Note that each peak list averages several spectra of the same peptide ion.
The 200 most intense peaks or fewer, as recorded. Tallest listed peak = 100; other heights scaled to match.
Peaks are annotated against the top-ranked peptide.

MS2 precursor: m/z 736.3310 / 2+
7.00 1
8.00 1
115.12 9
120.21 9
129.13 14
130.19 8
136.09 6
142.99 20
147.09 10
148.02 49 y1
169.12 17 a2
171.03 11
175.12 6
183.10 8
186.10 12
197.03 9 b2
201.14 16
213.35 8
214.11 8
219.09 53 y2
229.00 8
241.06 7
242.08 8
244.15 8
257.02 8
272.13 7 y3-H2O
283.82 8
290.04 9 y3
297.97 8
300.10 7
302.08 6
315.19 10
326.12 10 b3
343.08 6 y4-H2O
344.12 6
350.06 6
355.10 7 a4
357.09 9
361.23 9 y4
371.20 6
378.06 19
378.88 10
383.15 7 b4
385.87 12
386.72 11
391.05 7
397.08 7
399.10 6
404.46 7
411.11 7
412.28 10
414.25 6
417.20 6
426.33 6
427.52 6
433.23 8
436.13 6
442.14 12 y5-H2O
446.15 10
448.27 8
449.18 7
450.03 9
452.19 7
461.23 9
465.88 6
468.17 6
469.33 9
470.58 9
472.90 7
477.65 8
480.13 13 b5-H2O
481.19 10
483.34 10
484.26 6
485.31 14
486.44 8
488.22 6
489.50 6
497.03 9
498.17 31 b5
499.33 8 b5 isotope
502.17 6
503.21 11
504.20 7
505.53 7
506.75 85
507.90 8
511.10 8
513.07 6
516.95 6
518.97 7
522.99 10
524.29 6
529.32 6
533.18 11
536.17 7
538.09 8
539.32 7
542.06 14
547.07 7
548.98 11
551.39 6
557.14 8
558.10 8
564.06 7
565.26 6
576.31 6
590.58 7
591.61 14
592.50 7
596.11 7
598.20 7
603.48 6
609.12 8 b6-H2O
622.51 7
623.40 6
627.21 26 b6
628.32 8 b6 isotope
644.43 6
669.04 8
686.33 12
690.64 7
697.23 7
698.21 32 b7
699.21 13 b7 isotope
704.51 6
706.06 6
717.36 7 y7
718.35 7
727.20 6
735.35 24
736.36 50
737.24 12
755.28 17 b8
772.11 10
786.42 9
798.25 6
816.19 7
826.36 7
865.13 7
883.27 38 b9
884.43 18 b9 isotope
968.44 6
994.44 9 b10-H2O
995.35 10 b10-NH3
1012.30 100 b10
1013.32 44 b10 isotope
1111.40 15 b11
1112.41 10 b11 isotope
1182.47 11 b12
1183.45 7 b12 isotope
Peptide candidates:
1. PVEGDEAGQEVAAAE | 99%
Calculated mass: 1470.6474 Da; Intensity explained: 36%; Order not fixed by the main ion series: P1-V2

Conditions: The sample comes from Zea mays. Fragmentation: HCD. MS2 resolution: low (0.5 m/z tolerance).